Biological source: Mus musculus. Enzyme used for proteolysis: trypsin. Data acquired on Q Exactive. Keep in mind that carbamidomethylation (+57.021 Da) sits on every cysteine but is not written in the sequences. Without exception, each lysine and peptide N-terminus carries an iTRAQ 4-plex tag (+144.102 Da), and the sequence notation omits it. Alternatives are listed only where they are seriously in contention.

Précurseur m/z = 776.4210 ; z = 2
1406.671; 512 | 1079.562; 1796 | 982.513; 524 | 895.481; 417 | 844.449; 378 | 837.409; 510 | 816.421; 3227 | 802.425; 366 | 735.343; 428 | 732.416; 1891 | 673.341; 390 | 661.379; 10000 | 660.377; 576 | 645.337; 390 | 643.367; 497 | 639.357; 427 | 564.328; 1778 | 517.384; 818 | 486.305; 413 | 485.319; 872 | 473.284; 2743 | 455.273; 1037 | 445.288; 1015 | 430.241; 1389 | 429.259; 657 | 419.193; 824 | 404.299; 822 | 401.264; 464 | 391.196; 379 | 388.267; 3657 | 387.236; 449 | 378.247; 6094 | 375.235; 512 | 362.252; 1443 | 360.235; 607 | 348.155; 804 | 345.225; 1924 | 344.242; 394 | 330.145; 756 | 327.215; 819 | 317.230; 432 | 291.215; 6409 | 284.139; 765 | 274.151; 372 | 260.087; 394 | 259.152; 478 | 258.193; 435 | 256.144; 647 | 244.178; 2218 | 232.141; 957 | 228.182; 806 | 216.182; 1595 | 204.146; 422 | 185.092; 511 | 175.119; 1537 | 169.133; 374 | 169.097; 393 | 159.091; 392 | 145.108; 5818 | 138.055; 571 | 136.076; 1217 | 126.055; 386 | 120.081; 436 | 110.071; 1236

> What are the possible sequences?
1) VTQPSYAPWSK: 99%

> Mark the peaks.
m/z 136.08: imm Y
m/z 145.11: cleaved tag
m/z 159.09: imm W
m/z 169.10: internal-AP
m/z 185.09: internal-PS
m/z 216.18: a1
m/z 244.18: b1
m/z 256.14: internal-PW-CO
m/z 284.14: internal-PW
m/z 291.22: y1
m/z 317.23: a2
m/z 327.22: b2-H2O
m/z 330.15: internal-PSY-H2O
m/z 345.23: b2
m/z 348.16: internal-PSY
m/z 360.24: y2-H2O
m/z 378.25: y2
m/z 419.19: internal-PSYA
m/z 445.29: a3
m/z 455.27: b3-H2O
m/z 473.28: b3
m/z 564.33: y3
m/z 639.36: b5-H2O
m/z 643.37: y4-H2O
m/z 661.38: y4
m/z 732.42: y5
m/z 802.43: b6-H2O
m/z 895.48: y6
m/z 982.51: y7
m/z 1079.56: y8

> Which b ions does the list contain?
b1, b2 and b3.

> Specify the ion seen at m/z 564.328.
m/z 564.328 is identified as y3, representing the last 3 residues (WSK), charge 1+.

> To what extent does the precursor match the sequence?
Error in ppm: -4.0 (calculated m/z 776.4241).

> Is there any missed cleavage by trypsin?
Zero missed sites.